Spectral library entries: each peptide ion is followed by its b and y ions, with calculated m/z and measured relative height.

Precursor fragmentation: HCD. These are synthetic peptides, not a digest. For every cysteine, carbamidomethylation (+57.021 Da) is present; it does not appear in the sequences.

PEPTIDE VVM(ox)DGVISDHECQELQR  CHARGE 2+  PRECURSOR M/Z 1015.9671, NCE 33
x: 175.12 RelativeIntensity: 0.399 ion: y1
x: 199.14 RelativeIntensity: 0.110 ion: b2
x: 518.23 RelativeIntensity: 0.318 ion: b5
x: 679.79 RelativeIntensity: 0.242 ion: b12(2+)
x: 1358.57 RelativeIntensity: 1.000 ion: b12

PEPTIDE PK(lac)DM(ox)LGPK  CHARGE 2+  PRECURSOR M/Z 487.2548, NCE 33
x: 147.11 RelativeIntensity: 0.613 ion: y1
x: 244.17 RelativeIntensity: 1.000 ion: y2
x: 280.62 RelativeIntensity: 0.126 ion: b4(2+)
x: 298.18 RelativeIntensity: 0.375 ion: b2
x: 301.19 RelativeIntensity: 0.749 ion: y3
x: 413.20 RelativeIntensity: 0.504 ion: b3
x: 414.27 RelativeIntensity: 0.316 ion: y4
x: 560.24 RelativeIntensity: 0.406 ion: b4
x: 673.32 RelativeIntensity: 0.300 ion: b5
x: 676.33 RelativeIntensity: 0.451 ion: y6
x: 730.34 RelativeIntensity: 0.152 ion: b6
x: 876.45 RelativeIntensity: 0.751 ion: y7

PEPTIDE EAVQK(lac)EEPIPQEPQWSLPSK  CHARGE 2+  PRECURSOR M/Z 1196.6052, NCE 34
x: 147.11 RelativeIntensity: 0.108 ion: y1
x: 201.09 RelativeIntensity: 0.210 ion: b2
x: 234.14 RelativeIntensity: 0.157 ion: y2
x: 300.16 RelativeIntensity: 0.076 ion: b3
x: 331.20 RelativeIntensity: 0.621 ion: y3
x: 428.21 RelativeIntensity: 0.101 ion: b4
x: 444.28 RelativeIntensity: 0.125 ion: y4
x: 531.31 RelativeIntensity: 0.126 ion: y5
x: 628.33 RelativeIntensity: 0.157 ion: b5
x: 717.39 RelativeIntensity: 0.112 ion: y6
x: 757.37 RelativeIntensity: 0.140 ion: b6
x: 886.42 RelativeIntensity: 0.128 ion: b7
x: 942.50 RelativeIntensity: 0.638 ion: y8
x: 1096.55 RelativeIntensity: 0.079 ion: b9
x: 1096.57 RelativeIntensity: 0.079 ion: y18(2+)
x: 1296.66 RelativeIntensity: 1.000 ion: y11
x: 1506.80 RelativeIntensity: 0.324 ion: y13

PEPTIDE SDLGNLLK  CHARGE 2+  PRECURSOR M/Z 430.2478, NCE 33
x: 147.11 RelativeIntensity: 0.296 ion: y1
x: 203.07 RelativeIntensity: 0.559 ion: b2
x: 260.20 RelativeIntensity: 0.395 ion: y2
x: 316.15 RelativeIntensity: 0.019 ion: b3
x: 329.22 RelativeIntensity: 0.035 ion: y6(2+)
x: 373.28 RelativeIntensity: 0.143 ion: y3
x: 487.32 RelativeIntensity: 0.114 ion: y4
x: 544.35 RelativeIntensity: 1.000 ion: y5
x: 600.30 RelativeIntensity: 0.024 ion: b6
x: 657.43 RelativeIntensity: 0.726 ion: y6
x: 713.38 RelativeIntensity: 0.476 ion: b7
x: 772.46 RelativeIntensity: 0.187 ion: y7

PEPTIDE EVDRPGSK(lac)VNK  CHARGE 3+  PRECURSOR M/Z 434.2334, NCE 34
x: 147.11 RelativeIntensity: 0.397 ion: y1
x: 229.12 RelativeIntensity: 0.030 ion: b2
x: 261.16 RelativeIntensity: 0.982 ion: y2
x: 280.67 RelativeIntensity: 0.023 ion: y4(2+)
x: 324.19 RelativeIntensity: 0.022 ion: y5(2+)
x: 360.22 RelativeIntensity: 0.455 ion: y3
x: 401.23 RelativeIntensity: 0.176 ion: y7(2+)
x: 479.28 RelativeIntensity: 0.569 ion: y8(2+)
x: 536.79 RelativeIntensity: 1.000 ion: y9(2+)
x: 560.34 RelativeIntensity: 0.210 ion: y4
x: 586.33 RelativeIntensity: 0.100 ion: y10(2+)
x: 647.37 RelativeIntensity: 0.250 ion: y5
x: 704.39 RelativeIntensity: 0.283 ion: y6
x: 801.45 RelativeIntensity: 0.373 ion: y7

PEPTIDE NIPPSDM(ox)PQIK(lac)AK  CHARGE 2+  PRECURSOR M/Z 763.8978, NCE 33
x: 147.11 RelativeIntensity: 0.090 ion: y1
x: 218.15 RelativeIntensity: 0.075 ion: y2
x: 228.13 RelativeIntensity: 0.071 ion: b2
x: 325.19 RelativeIntensity: 0.018 ion: b3
x: 418.27 RelativeIntensity: 0.085 ion: y3
x: 531.35 RelativeIntensity: 0.026 ion: y4
x: 601.81 RelativeIntensity: 0.176 ion: y10(2+)
x: 650.33 RelativeIntensity: 1.000 ion: y11(2+)
x: 756.46 RelativeIntensity: 0.117 ion: y6
x: 903.50 RelativeIntensity: 0.048 ion: y7
x: 1018.52 RelativeIntensity: 0.044 ion: y8
x: 1105.56 RelativeIntensity: 0.041 ion: y9
x: 1202.61 RelativeIntensity: 0.114 ion: y10
x: 1299.66 RelativeIntensity: 0.139 ion: y11

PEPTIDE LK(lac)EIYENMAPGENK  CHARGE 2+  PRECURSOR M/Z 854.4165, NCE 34
x: 147.11 RelativeIntensity: 0.047 ion: y1
x: 261.16 RelativeIntensity: 0.114 ion: y2
x: 314.21 RelativeIntensity: 0.381 ion: b2
x: 390.20 RelativeIntensity: 0.025 ion: y3
x: 443.25 RelativeIntensity: 0.463 ion: b3
x: 447.22 RelativeIntensity: 0.052 ion: y4
x: 544.27 RelativeIntensity: 1.000 ion: y5
x: 556.33 RelativeIntensity: 0.037 ion: b4
x: 615.31 RelativeIntensity: 0.212 ion: y6
x: 746.35 RelativeIntensity: 0.050 ion: y7
x: 860.39 RelativeIntensity: 0.088 ion: y8
x: 989.44 RelativeIntensity: 0.116 ion: y9
x: 1093.52 RelativeIntensity: 0.019 ion: b8
x: 1152.50 RelativeIntensity: 0.206 ion: y10
x: 1265.58 RelativeIntensity: 0.085 ion: y11
x: 1394.63 RelativeIntensity: 0.147 ion: y12

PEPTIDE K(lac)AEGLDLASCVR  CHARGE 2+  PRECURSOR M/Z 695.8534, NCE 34
x: 175.12 RelativeIntensity: 1.000 ion: y1
x: 272.16 RelativeIntensity: 0.461 ion: b2
x: 401.20 RelativeIntensity: 0.515 ion: b3
x: 990.50 RelativeIntensity: 0.223 ion: y9

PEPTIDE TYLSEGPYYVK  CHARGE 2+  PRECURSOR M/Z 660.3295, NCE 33
x: 147.11 RelativeIntensity: 0.177 ion: y1
x: 246.18 RelativeIntensity: 0.101 ion: y2
x: 265.12 RelativeIntensity: 0.944 ion: b2
x: 378.20 RelativeIntensity: 0.076 ion: b3
x: 409.24 RelativeIntensity: 0.170 ion: y3
x: 465.23 RelativeIntensity: 0.067 ion: b4
x: 572.31 RelativeIntensity: 0.026 ion: y4
x: 594.28 RelativeIntensity: 0.007 ion: b5
x: 669.36 RelativeIntensity: 0.169 ion: y5
x: 726.38 RelativeIntensity: 0.517 ion: y6
x: 855.42 RelativeIntensity: 0.266 ion: y7
x: 942.46 RelativeIntensity: 1.000 ion: y8
x: 1055.54 RelativeIntensity: 0.899 ion: y9
x: 1218.60 RelativeIntensity: 0.033 ion: y10

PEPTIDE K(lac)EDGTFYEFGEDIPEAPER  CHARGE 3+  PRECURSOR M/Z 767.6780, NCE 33
x: 175.12 RelativeIntensity: 0.199 ion: y1
x: 330.17 RelativeIntensity: 0.065 ion: b2
x: 349.68 RelativeIntensity: 0.213 ion: y6(2+)
x: 401.21 RelativeIntensity: 0.105 ion: y3
x: 472.25 RelativeIntensity: 0.250 ion: y4
x: 601.29 RelativeIntensity: 0.097 ion: y5
x: 698.35 RelativeIntensity: 1.000 ion: y6
x: 750.33 RelativeIntensity: 0.107 ion: b6
x: 811.43 RelativeIntensity: 0.102 ion: y7
x: 913.39 RelativeIntensity: 0.058 ion: b7
x: 926.46 RelativeIntensity: 0.127 ion: y8
x: 1042.44 RelativeIntensity: 0.080 ion: b8
x: 1112.52 RelativeIntensity: 0.135 ion: y10
x: 1259.59 RelativeIntensity: 0.045 ion: y11
x: 1490.60 RelativeIntensity: 0.031 ion: b12

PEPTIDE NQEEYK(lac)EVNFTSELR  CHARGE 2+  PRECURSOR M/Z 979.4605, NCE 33
x: 175.12 RelativeIntensity: 0.517 ion: y1
x: 243.11 RelativeIntensity: 0.823 ion: b2
x: 288.20 RelativeIntensity: 0.328 ion: y2
x: 372.15 RelativeIntensity: 0.493 ion: b3
x: 417.25 RelativeIntensity: 0.074 ion: y3
x: 501.19 RelativeIntensity: 0.307 ion: b4
x: 504.28 RelativeIntensity: 0.250 ion: y4
x: 605.33 RelativeIntensity: 0.327 ion: y5
x: 752.39 RelativeIntensity: 0.245 ion: y6
x: 866.44 RelativeIntensity: 0.908 ion: y7
x: 965.51 RelativeIntensity: 0.674 ion: y8
x: 1094.55 RelativeIntensity: 1.000 ion: y9
x: 1294.66 RelativeIntensity: 0.675 ion: y10
x: 1457.73 RelativeIntensity: 0.597 ion: y11
x: 1586.77 RelativeIntensity: 0.373 ion: y12
x: 1715.81 RelativeIntensity: 0.262 ion: y13

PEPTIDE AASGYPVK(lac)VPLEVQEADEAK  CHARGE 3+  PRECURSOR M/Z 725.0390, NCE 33
x: 143.08 RelativeIntensity: 0.146 ion: b2
x: 147.11 RelativeIntensity: 0.141 ion: y1
x: 218.15 RelativeIntensity: 0.133 ion: y2
x: 230.11 RelativeIntensity: 0.058 ion: b3
x: 287.14 RelativeIntensity: 0.069 ion: b4
x: 347.19 RelativeIntensity: 0.080 ion: y3
x: 395.68 RelativeIntensity: 0.025 ion: y7(2+)
x: 423.72 RelativeIntensity: 0.052 ion: b8(2+)
x: 450.20 RelativeIntensity: 0.224 ion: b5
x: 462.22 RelativeIntensity: 0.121 ion: y4
x: 533.26 RelativeIntensity: 0.232 ion: y5
x: 547.25 RelativeIntensity: 0.027 ion: b6
x: 566.28 RelativeIntensity: 0.020 ion: y10(2+)
x: 614.81 RelativeIntensity: 0.178 ion: y11(2+)
x: 646.32 RelativeIntensity: 0.099 ion: b7
x: 662.30 RelativeIntensity: 0.310 ion: y6
x: 664.34 RelativeIntensity: 0.055 ion: y12(2+)
x: 790.36 RelativeIntensity: 0.298 ion: y7
x: 846.44 RelativeIntensity: 0.150 ion: b8
x: 862.46 RelativeIntensity: 0.050 ion: y15(2+)
x: 889.43 RelativeIntensity: 0.381 ion: y8
x: 945.50 RelativeIntensity: 0.154 ion: b9
x: 1018.47 RelativeIntensity: 0.396 ion: y9
x: 1131.55 RelativeIntensity: 0.179 ion: y10
x: 1228.61 RelativeIntensity: 1.000 ion: y11
x: 1284.68 RelativeIntensity: 0.027 ion: b12
x: 1327.67 RelativeIntensity: 0.099 ion: y12
x: 1527.79 RelativeIntensity: 0.029 ion: y13

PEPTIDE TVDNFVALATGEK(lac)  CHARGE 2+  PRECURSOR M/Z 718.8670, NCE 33
x: 201.12 RelativeIntensity: 0.470 ion: b2
x: 316.15 RelativeIntensity: 0.176 ion: b3
x: 348.18 RelativeIntensity: 0.089 ion: y2
x: 405.20 RelativeIntensity: 0.262 ion: y3
x: 430.19 RelativeIntensity: 0.127 ion: b4
x: 506.25 RelativeIntensity: 0.542 ion: y4
x: 577.28 RelativeIntensity: 0.439 ion: y5
x: 690.37 RelativeIntensity: 0.402 ion: y6
x: 761.40 RelativeIntensity: 1.000 ion: y7
x: 860.47 RelativeIntensity: 0.795 ion: y8
x: 1007.54 RelativeIntensity: 0.320 ion: y9
x: 1121.58 RelativeIntensity: 0.225 ion: y10
x: 1218.60 RelativeIntensity: 0.046 ion: b12
x: 1236.61 RelativeIntensity: 0.820 ion: y11

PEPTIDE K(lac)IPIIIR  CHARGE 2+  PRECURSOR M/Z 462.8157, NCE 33
x: 175.12 RelativeIntensity: 0.076 ion: y1
x: 288.20 RelativeIntensity: 0.023 ion: y2
x: 306.22 RelativeIntensity: 0.098 ion: y5(2+)
x: 314.21 RelativeIntensity: 0.031 ion: b2
x: 401.29 RelativeIntensity: 0.104 ion: y3
x: 411.26 RelativeIntensity: 0.002 ion: b3
x: 514.37 RelativeIntensity: 0.063 ion: y4
x: 524.34 RelativeIntensity: 0.003 ion: b4
x: 611.42 RelativeIntensity: 1.000 ion: y5
x: 724.51 RelativeIntensity: 0.019 ion: y6